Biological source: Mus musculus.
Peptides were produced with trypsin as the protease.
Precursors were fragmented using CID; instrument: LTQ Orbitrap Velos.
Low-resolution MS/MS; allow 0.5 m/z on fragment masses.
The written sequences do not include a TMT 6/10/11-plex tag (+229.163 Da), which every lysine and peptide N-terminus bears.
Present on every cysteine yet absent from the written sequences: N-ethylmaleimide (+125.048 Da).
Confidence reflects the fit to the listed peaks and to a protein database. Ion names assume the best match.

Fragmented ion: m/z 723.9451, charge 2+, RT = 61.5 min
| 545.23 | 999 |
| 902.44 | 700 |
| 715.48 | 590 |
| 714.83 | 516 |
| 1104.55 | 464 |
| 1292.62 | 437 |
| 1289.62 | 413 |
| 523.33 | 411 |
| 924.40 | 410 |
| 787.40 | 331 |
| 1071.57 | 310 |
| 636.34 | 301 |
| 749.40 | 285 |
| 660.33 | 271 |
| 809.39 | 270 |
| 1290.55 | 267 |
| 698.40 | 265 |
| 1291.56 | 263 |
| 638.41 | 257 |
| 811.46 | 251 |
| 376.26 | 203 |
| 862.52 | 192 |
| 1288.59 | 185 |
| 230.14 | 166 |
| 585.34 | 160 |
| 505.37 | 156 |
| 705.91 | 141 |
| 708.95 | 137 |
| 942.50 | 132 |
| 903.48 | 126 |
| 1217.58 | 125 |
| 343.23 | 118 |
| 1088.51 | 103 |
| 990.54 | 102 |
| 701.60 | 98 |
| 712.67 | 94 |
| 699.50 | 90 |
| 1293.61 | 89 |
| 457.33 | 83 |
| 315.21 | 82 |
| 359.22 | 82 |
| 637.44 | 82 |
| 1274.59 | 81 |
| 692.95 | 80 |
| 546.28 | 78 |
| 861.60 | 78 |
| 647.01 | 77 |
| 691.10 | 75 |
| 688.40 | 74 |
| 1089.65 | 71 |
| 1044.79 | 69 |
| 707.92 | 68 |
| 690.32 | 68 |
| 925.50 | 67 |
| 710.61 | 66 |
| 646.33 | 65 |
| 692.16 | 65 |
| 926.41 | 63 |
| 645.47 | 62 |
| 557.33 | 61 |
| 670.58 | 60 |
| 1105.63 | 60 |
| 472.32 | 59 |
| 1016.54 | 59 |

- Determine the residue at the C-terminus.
  K (lysine).

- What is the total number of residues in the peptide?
  Peptide length = 8 residues.

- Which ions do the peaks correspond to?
  376.26 [y_1], 505.37 [y_2], 636.34 [y_3], 749.40 [y_4], 862.52 [y_5], 990.54 [y_6], 1104.55 [y_7], 343.23 [b_1], 457.33 [b_2], 585.34 [b_3], 698.40 [b_4], 811.46 [b_5], 942.50 [b_6], 1071.57 [b_7], 359.22 [y_1-NH3], 315.21 [a_1], 557.33 [a_3], 714.83 [precursor-H2O^2], 637.44 [y_3 iso1], 699.50 [b_4 iso1], 1105.63 [y_7 iso1]

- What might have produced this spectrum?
  INQLLMEK [99%]

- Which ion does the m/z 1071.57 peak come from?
  What appears at m/z 1071.57 is b_7, namely the first 7 residues (INQLLME), charge 1+.

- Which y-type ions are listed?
  y1, y2, y3, y4, y5, y6 and y7.

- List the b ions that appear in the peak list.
  b1, b2, b3, b4, b5, b6 and b7.

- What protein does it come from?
  Integrator complex subunit 3 (Ints3, Q7TPD0), residues 125 to 132.